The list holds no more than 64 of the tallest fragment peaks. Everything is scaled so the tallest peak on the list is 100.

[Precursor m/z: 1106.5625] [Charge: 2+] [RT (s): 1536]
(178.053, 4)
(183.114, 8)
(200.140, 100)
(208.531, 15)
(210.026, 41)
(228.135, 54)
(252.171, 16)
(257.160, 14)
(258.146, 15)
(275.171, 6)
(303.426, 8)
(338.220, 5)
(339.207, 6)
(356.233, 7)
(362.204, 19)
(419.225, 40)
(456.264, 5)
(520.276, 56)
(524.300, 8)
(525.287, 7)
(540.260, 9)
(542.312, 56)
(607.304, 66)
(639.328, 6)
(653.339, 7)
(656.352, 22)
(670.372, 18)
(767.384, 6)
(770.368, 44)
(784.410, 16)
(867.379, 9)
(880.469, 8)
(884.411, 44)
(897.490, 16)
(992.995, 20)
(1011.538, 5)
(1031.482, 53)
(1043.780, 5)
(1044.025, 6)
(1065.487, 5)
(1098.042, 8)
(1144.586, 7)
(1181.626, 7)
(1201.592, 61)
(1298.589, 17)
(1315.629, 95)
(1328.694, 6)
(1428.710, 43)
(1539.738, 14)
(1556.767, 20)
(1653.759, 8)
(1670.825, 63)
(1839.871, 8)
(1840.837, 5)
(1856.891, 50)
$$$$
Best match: NIKWNQINGLFNYSTGSQK (high, 99%)
PTMs: none
Chemical formula: C99H150N28O30
Matched intensity: 87%
Residues the ladder does not order: N1-I2, G9-L10, Q18-K19
Ion assignments: 200.140: a(2)+, 228.135: b(2)+, 257.160: y(2)-H2O+, 258.146: y(2)-NH3+, 275.171: y(2)+, 338.220: b(3)-H2O+, 339.207: b(3)-NH3+, 356.233: b(3)+, 362.204: y(3)+, 419.225: y(4)+, 520.276: y(5)+, 524.300: b(4)-H2O+, 525.287: b(4)-NH3+, 542.312: b(4)+, 607.304: y(6)+, 639.328: b(5)-NH3+, 656.352: b(5)+, 767.384: b(6)-NH3+, 770.368: y(7)+, 784.410: b(6)+, 867.379: y(8)-NH3+, 880.469: b(7)-NH3+, 884.411: y(8)+, 897.490: b(7)+, 992.995: y(17)++, 1011.538: b(8)+, 1031.482: y(9)+, 1098.042: prec-NH3++, 1181.626: b(10)+, 1201.592: y(11)+, 1298.589: y(12)-NH3+, 1315.629: y(12)+, 1328.694: b(11)+, 1428.710: y(13)+, 1539.738: y(14)-NH3+, 1556.767: y(14)+, 1670.825: y(15)+, 1839.871: y(16)-NH3+, 1856.891: y(16)+

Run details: enzyme=trypsin. Precursors were fragmented using HCD; instrument: Q Exactive HF.